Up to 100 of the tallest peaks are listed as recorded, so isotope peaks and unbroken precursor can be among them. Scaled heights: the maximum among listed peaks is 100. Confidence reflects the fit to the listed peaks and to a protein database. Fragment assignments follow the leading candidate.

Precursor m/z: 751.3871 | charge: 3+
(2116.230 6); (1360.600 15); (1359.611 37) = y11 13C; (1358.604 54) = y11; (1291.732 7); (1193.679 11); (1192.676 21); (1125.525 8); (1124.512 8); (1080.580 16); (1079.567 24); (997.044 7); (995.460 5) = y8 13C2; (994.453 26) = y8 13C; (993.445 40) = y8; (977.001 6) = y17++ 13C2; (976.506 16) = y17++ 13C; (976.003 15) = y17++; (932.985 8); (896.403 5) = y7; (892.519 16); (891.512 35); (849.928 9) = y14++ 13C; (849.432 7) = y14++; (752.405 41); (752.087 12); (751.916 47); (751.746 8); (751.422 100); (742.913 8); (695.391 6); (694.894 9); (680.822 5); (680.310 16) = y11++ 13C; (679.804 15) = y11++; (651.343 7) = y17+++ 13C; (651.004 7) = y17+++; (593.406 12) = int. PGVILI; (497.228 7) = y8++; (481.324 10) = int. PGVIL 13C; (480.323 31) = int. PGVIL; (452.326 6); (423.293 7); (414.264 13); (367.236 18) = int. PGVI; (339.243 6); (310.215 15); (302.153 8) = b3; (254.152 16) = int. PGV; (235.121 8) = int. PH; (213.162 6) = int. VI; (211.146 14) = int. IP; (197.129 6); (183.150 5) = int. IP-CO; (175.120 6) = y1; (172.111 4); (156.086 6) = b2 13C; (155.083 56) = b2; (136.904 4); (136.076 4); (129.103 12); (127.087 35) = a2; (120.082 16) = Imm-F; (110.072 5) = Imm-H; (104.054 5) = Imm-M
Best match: GPFPGVILIPHMPGWDEFSR, probability 90%
Formula: C107H154N26O26S
Calculated monoisotopic mass: 2251.1248 Da
Precursor error: +6.5 ppm
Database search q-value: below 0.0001
Source protein: Alpha/Beta hydrolase fold (DEACI_1081, A0A8S0W285)
Location: 39-58
Species: Acididesulfobacillus acetoxydans
Measured neutral mass: 2251.139 Da
Order taken from the database: G1-P2, P4-V6, P10-M12, G14-S19

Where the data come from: Organism: Acididesulfobacillus acetoxydans. Conditions of this sample: strain: DSM 29876; material: cells; medium: anoxic basal medium with glycerol and yeast extract; time: mid-exponential phase; treatment: nitrate as electron acceptor (20 mM nitrate). Digestion of the proteins employed trypsin. For these measurements the instrument was Orbitrap Exploris 480 and fragmentation was done by HCD.